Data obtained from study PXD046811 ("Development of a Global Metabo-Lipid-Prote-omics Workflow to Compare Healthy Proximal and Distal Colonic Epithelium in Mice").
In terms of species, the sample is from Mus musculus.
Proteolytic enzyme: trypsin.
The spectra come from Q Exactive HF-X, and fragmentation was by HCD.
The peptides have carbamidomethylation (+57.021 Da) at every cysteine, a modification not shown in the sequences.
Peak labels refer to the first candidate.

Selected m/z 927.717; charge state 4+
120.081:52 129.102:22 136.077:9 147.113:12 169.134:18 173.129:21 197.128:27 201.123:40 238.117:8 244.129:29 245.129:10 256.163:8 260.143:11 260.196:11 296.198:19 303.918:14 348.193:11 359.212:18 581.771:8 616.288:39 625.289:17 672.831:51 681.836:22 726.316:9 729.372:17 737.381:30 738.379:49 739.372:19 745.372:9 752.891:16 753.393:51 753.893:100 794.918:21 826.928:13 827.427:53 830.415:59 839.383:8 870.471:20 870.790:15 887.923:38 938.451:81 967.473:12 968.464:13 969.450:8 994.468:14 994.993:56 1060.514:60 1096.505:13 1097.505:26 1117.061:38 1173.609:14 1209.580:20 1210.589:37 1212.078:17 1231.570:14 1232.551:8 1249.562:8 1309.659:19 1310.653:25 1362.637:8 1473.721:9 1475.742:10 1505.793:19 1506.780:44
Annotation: 147.11 (y1) | 260.20 (y2) | 737.38 (y13^2) | 830.42 (y15^2) | 887.92 (y16^2) | 938.45 (y17^2) | 994.99 (y18^2) | 1060.51 (y19^2) | 1117.06 (y20^2) | 1173.61 (y21^2) | 994.47 (b10) | 581.77 (b12^2) | 1249.56 (b13) | 625.29 (b13^2) | 681.84 (b14^2) | 1475.74 (b15) | 738.38 (b15^2) | 794.92 (b16^2) | 129.10 (y1-18) | 1231.57 (b13-18) | 1232.55 (b13-17) | 616.29 (b13-18^2) | 672.83 (b14-18^2) | 729.37 (b15-18^2) | 173.13 (internal LS-28) | 201.12 (internal LS)
Best hit: AQGSHPELSSPASILIMLTDGEPTEGETDRSQILK
P(correct): 90%
Mods: none
Elemental formula: C157H259N43O58S
Monoisotopic mass: 3706.8360 Da
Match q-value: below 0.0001
From protein: Inter-alpha-trypsin inhibitor heavy chain H1 (Itih1, Q61702)